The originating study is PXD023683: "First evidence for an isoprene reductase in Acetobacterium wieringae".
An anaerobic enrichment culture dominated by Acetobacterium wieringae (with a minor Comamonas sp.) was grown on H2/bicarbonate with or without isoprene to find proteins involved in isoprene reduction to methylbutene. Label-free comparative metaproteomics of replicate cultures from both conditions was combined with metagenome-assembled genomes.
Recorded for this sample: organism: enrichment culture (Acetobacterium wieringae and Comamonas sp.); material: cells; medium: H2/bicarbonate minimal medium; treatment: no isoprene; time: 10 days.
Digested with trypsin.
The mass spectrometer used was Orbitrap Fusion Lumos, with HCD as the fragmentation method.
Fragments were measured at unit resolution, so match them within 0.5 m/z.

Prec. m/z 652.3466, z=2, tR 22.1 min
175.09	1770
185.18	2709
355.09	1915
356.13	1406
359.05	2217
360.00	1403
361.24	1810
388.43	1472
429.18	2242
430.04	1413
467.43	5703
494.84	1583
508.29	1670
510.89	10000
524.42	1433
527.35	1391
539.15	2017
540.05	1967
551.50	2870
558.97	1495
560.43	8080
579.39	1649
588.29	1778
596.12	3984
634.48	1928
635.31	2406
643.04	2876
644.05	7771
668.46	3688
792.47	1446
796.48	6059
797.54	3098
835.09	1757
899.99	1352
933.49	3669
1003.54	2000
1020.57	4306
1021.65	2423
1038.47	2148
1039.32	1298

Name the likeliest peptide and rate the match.
LAVSHQENHIR
Certainty: 99%
Other contenders: none in contention

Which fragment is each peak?
175.09 is y1 | 185.18 is b2 | 467.43 is y7++ | 508.29 is b5 | 510.89 is y8++ | 551.50 is y9-H2O++ | 560.43 is y9++ | 596.12 is y10++ | 668.46 is y5 | 796.48 is y6 | 797.54 is y6 13C | 933.49 is y7 | 1003.54 is y8-NH3 | 1020.57 is y8 | 1021.65 is y8 13C

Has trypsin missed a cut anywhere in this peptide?
None were missed.

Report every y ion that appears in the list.
y1, y5, y6, y7, y8, y9 and y10.

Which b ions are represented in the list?
b2 and b5.

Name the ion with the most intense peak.
At m/z 510.89: y8++, corresponding to the last 8 residues (SHQENHIR), charge 2+.